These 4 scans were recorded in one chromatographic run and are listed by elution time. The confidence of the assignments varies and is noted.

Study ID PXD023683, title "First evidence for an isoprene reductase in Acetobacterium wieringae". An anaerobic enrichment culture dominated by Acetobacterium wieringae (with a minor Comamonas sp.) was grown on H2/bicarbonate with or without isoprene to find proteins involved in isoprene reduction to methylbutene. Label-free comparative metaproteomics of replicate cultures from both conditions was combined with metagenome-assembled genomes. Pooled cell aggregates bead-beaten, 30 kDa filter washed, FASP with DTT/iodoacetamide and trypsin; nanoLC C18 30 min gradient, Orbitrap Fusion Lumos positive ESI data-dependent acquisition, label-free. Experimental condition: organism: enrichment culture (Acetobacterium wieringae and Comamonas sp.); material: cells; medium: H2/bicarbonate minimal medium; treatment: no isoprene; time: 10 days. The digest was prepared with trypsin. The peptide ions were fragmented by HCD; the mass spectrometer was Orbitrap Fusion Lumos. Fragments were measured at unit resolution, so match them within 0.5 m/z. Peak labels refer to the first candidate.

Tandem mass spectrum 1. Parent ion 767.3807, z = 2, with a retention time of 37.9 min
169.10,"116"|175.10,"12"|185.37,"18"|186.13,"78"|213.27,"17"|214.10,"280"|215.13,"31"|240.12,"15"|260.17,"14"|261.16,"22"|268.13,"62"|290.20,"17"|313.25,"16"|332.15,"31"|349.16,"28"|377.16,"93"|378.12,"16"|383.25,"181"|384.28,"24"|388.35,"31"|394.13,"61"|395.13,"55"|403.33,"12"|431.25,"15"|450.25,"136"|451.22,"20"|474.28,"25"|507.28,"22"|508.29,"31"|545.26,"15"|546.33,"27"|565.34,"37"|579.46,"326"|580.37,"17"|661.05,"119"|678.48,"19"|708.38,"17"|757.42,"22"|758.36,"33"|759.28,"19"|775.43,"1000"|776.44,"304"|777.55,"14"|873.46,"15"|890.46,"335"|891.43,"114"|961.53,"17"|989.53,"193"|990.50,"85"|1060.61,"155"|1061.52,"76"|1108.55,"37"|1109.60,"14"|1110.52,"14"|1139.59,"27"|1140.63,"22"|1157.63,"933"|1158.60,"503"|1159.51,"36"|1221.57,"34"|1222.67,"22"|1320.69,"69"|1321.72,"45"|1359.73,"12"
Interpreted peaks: y4 = 450.25; y5 = 565.34; y7 = 775.43; y7^2 = 388.35; y8 = 890.46; y9 = 989.53; y10 = 1060.61; y11 = 1157.63; y11^2 = 579.46; y12 = 1320.69; y12^2 = 661.05; b2 = 214.10; b3 = 377.16; b4 = 474.28; b5 = 545.26; y7-18 = 757.42; y11-18 = 1139.59; a2 = 186.13; a3 = 349.16; b3 13C = 378.12; y4 13C = 451.22; y7 13C = 776.44; y8 13C = 891.43; y9 13C = 990.50; y10 13C = 1061.52; y11 13C = 1158.60; y12 13C = 1321.72
Candidates, best first: {"(+43.01)-GIYPAVDPLDSTSR": "strong"}
Mods: carbamylation on the N-terminus | Measured neutral mass: 1532.747 Da

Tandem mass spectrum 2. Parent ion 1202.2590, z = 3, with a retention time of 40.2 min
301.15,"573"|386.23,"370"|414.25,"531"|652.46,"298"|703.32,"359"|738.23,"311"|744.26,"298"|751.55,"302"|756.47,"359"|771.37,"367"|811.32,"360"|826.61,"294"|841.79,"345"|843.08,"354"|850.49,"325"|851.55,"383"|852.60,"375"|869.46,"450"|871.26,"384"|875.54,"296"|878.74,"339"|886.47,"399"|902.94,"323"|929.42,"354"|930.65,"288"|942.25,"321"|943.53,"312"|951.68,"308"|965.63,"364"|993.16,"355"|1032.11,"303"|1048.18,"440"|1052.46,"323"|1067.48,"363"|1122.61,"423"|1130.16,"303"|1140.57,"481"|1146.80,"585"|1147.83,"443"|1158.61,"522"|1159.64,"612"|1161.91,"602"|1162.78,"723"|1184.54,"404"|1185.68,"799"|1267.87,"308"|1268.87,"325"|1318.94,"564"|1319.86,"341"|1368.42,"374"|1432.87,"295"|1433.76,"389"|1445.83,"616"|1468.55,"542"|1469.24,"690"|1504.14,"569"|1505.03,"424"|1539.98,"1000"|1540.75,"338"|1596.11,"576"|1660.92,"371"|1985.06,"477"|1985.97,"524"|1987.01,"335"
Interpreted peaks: y6 = 703.32; y7 = 850.49; y8 = 965.63; y18 = 1985.06; y18^2 = 993.16; y21^2 = 1146.80; y23^3 = 826.61; y25^2 = 1318.94; y26^2 = 1368.42; y27^2 = 1432.87; y28^2 = 1468.55; y29^2 = 1504.14; y31^2 = 1596.11; b3 = 301.15; b4 = 414.25; b9 = 869.46; b7-17 = 652.46; y18 13C = 1985.97
Candidates, best first: {"VSNIIAAAEVTGADGIHPGYGFLAENADFAEQVEK as its M+1 isotope": "strong"}
Mods: none | Measured neutral mass: 3603.755 Da (M+1 peak)

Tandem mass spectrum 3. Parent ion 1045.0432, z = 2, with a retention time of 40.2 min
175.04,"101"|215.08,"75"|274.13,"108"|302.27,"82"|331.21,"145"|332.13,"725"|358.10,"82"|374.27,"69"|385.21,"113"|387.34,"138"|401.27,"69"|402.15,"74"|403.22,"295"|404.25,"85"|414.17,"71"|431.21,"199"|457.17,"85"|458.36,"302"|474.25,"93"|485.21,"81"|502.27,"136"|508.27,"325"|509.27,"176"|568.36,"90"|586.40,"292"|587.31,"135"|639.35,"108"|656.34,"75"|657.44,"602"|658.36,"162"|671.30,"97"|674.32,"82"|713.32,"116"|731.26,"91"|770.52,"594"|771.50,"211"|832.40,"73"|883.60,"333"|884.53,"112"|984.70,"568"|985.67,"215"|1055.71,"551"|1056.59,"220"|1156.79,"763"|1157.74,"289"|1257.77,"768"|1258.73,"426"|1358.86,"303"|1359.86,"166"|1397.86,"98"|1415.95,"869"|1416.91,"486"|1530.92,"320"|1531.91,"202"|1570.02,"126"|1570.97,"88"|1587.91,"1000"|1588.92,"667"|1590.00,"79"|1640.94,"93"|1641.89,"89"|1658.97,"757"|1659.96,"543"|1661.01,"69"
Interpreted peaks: y1 = 175.04; y2 = 274.13; y3 = 387.34; y4 = 458.36; y5 = 586.40; y6 = 657.44; y7 = 770.52; y8 = 883.60; y9 = 984.70; y10 = 1055.71; y11 = 1156.79; y12 = 1257.77; y13 = 1358.86; y14 = 1415.95; y15 = 1530.92; y16 = 1587.91; y17 = 1658.97; b3 = 332.13; b4 = 431.21; b5 = 502.27; b7 = 674.32; b8 = 731.26; b9 = 832.40; y5-18 = 568.36; y6-18 = 639.35; y14-18 = 1397.86; y17-18 = 1640.94; b4-17 = 414.17; b5-17 = 485.21; b7-18 = 656.34; b8-18 = 713.32; a4 = 403.22; a5 = 474.25; y5 13C = 587.31; y6 13C = 658.36; y7 13C = 771.50; y8 13C = 884.53; y9 13C = 985.67; y10 13C = 1056.59; y11 13C = 1157.74; y12 13C = 1258.73; y13 13C = 1359.86; y14 13C = 1416.91; y15 13C = 1531.91; y16 13C = 1588.92; y17 13C = 1659.96
Candidates, best first: {"TN(+0.98)DVAGDGTTTATLLAQAIVR": "very strong"}
Mods: deamidation on N2 | Measured neutral mass: 2088.072 Da

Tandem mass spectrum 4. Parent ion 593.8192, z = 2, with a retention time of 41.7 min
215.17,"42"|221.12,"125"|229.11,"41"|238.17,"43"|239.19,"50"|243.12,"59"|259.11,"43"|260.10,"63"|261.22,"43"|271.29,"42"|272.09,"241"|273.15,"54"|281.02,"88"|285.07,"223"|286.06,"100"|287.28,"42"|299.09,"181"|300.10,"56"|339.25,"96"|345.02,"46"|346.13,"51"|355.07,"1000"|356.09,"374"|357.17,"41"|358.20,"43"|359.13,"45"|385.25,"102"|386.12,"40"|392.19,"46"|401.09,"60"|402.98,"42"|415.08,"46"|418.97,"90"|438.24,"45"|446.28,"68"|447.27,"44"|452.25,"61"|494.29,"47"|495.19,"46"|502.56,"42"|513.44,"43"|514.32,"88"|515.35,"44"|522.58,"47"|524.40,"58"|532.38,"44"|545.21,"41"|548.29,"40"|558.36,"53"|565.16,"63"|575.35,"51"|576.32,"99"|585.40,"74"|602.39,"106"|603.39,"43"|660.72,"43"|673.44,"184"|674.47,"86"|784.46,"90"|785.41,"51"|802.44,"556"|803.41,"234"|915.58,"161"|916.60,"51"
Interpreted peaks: y4 = 446.28; y6 = 602.39; y7 = 673.44; y8 = 802.44; y9 = 915.58; b2 = 272.09; b3 = 385.25; b4 = 514.32; y8-18 = 784.46; y6 13C = 603.39; y7 13C = 674.47; y8 13C = 803.41; y9 13C = 916.60
Candidates, best first: {"(+43.01)-DLIEAGVDALK": "moderate"}
Measured neutral mass: 1185.624 Da